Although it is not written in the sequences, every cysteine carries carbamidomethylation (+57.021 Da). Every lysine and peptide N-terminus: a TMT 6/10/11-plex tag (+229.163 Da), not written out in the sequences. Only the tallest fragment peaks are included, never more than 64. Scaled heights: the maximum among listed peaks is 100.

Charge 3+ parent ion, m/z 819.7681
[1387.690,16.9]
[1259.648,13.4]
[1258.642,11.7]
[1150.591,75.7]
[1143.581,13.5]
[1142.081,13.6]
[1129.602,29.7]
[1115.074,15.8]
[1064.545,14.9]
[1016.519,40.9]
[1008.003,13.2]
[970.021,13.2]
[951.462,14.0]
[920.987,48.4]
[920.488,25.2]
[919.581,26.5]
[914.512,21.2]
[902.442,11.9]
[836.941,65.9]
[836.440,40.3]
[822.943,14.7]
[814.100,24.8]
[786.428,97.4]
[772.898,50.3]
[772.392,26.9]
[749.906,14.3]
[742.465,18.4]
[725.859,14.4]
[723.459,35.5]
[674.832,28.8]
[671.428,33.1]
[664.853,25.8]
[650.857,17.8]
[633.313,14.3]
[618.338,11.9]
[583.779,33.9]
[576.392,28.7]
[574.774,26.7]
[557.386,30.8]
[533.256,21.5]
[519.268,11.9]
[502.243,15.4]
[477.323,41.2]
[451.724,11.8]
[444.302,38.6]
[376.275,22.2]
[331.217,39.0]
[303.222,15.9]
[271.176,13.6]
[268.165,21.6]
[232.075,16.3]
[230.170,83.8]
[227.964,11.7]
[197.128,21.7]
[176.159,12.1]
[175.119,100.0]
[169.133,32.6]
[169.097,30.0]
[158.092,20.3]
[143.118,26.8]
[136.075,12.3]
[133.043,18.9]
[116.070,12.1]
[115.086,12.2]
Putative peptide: TIINAGDREEITEPAVCALR (very strong, 99%)
PTMs: only the fixed ones | Backbone bonds with an ion: 14 of 19 | Protein match: Armadillo segment polarity protein (arm, P18824) | Protein positions: 458-477 | Organism: Drosophila melanogaster | Observed mass: 2456.282 Da
Peaks accounted for:
[1387.690,16.9] y12
[1259.648,13.4] y11 M+1
[1258.642,11.7] y11
[1150.591,75.7] n/a
[1143.581,13.5] n/a
[1142.081,13.6] n/a
[1129.602,29.7] y10
[1115.074,15.8] n/a
[1064.545,14.9] n/a
[1016.519,40.9] y9
[1008.003,13.2] n/a
[970.021,13.2] b16 2+
[951.462,14.0] n/a
[920.987,48.4] b15 2+ M+1
[920.488,25.2] b15 2+
[919.581,26.5] n/a
[914.512,21.2] b7
[902.442,11.9] n/a
[836.941,65.9] b13 2+ M+1
[836.440,40.3] b13 2+
[822.943,14.7] n/a
[814.100,24.8] p-NH3 3+
[786.428,97.4] y7
[772.898,50.3] n/a
[772.392,26.9] y13 2+
[749.906,14.3] n/a
[742.465,18.4] b5
[725.859,14.4] n/a
[723.459,35.5] n/a
[674.832,28.8] n/a
[671.428,33.1] b4
[664.853,25.8] b10 2+
[650.857,17.8] n/a
[633.313,14.3] n/a
[618.338,11.9] y5
[583.779,33.9] n/a
[576.392,28.7] n/a
[574.774,26.7] n/a
[557.386,30.8] b3
[533.256,21.5] n/a
[519.268,11.9] y4
[502.243,15.4] y4-NH3
[477.323,41.2] n/a
[451.724,11.8] n/a
[444.302,38.6] b2
[376.275,22.2] n/a
[331.217,39.0] b1
[303.222,15.9] a1
[271.176,13.6] y2-NH3
[268.165,21.6] internal-PAV
[232.075,16.3] internal-CA
[230.170,83.8] whole tag
[227.964,11.7] n/a
[197.128,21.7] n/a
[176.159,12.1] n/a
[175.119,100.0] y1
[169.133,32.6] n/a
[169.097,30.0] internal-PA
[158.092,20.3] y1-NH3
[143.118,26.8] n/a
[136.075,12.3] n/a
[133.043,18.9] immonium C(cam)
[116.070,12.1] n/a
[115.086,12.2] n/a

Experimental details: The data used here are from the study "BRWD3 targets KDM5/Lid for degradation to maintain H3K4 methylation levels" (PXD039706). The sample was prepared from Drosophila melanogaster. Conditions of this sample: material: embryos; time: 18-24 h after egg laying; extract: anti-HA immunoprecipitation; mixed conditions: BRWD3-HA IP and Oregon-R control IP, 3 replicates each. Enzyme: trypsin. Fragmentation by HCD; spectra measured on Orbitrap Fusion.